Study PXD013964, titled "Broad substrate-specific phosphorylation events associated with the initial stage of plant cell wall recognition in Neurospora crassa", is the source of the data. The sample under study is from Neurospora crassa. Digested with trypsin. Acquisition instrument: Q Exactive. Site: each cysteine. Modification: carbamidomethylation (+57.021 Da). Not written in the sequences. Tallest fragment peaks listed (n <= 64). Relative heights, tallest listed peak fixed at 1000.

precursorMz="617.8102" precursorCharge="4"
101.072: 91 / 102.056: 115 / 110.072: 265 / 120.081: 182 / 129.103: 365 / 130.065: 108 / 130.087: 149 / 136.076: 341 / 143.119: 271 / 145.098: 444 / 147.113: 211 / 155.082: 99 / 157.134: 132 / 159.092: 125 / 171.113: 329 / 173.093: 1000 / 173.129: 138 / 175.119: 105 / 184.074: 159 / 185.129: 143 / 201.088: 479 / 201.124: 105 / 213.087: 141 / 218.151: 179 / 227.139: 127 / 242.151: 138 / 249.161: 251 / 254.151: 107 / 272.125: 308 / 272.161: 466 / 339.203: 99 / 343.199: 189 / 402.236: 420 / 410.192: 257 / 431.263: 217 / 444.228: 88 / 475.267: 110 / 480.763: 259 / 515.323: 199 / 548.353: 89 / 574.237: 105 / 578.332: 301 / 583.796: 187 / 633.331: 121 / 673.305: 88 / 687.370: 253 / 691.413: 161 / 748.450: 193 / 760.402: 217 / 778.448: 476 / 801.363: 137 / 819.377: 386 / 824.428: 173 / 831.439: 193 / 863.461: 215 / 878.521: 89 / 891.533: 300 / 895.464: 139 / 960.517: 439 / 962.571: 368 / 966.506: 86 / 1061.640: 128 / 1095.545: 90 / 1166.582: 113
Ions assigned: 147.11 [y1+], 402.24 [y4+], 515.32 [y5+], 687.37 [y7+], 824.43 [y8+], 895.46 [y9+], 966.51 [y10+], 1095.55 [y11+], 1166.58 [y12+], 583.80 [y12++], 633.33 [y13++], 819.38 [b8+], 410.19 [b8++], 129.10 [y1-H2O+], 130.09 [y1-NH3+], 249.16 [y5-H2O++], 574.24 [b5-H2O+], 673.31 [b6-H2O+], 801.36 [b8-H2O+], 102.06 [a1+], 242.15 [internal GAI], 272.13 [internal AEA], 110.07 [imm. H]
Top candidate: EHHSTVGAIAEAVAEAAHGDLPGTK (confidence 90%)
Error: +1.0 ppm; Intensity explained: 33%; Bonds covered: 11 of 24; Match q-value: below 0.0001; From protein: Woronin sorting complex protein (wsc, U9W802); Residues: 5-29; Observed mass: 2467.212 Da; Order not fixed by the main ion series: E1-A8, I9-A12, G19-D20, P22-T24